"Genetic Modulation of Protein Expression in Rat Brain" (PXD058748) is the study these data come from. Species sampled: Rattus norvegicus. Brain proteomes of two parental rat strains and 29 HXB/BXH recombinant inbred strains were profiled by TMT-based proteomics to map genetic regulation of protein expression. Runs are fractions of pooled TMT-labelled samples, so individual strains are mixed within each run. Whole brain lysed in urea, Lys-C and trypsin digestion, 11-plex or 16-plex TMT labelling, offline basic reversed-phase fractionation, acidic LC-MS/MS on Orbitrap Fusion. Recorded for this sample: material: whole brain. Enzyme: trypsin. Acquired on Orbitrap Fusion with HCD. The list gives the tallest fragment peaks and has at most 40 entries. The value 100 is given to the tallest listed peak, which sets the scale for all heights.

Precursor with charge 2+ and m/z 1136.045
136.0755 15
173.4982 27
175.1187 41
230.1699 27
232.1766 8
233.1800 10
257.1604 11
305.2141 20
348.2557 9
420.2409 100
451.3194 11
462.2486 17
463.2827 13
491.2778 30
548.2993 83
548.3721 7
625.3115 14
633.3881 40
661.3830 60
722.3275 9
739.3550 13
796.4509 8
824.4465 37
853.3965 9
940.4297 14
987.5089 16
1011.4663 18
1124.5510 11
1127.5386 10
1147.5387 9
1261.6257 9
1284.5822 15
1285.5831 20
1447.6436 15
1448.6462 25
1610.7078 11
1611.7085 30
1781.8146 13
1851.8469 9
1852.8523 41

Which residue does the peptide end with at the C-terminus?
R, that is, arginine.

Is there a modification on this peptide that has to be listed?
Yes - a TMTpro tag on the N-terminus and carbamidomethylation on C7.

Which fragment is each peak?
175.1187 (y1); 462.2486 (y4); 625.3115 (y5); 739.3550 (y6); 853.3965 (y7); 940.4297 (y8); 1011.4663 (y9); 1124.5510 (y10); 1284.5822 (y11); 1447.6436 (y12); 1610.7078 (y13); 1851.8469 (y16); 420.2409 (b1); 491.2778 (b2); 548.2993 (b3); 661.3830 (b4); 824.4465 (b5); 987.5089 (b6); 1147.5387 (b7); 257.1604 (y2-NH3); 722.3275 (y6-NH3); 463.2827 (a2); 633.3881 (a4); 796.4509 (a5); 1127.5386 (parent-NH3^2); 136.0755 (immonium Y); 305.2141 (cleaved tag); 1285.5831 (y11 M+1); 1448.6462 (y12 M+1)

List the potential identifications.
[TMTpro]-DAGIYYC[Carbamidomethyl]LASNNYGMVR
Conf.: 0.99

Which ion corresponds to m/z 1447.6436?
m/z 1447.6436, ion y12, the last 12 residues (YCLASNNYGMVR), charge 1+.

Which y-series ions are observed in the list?
y1, y4, y5, y6, y7, y8, y9, y10, y11, y12, y13 and y16.

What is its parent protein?
Contactin-1 (Cntn1, Q63198), residues 108 to 124.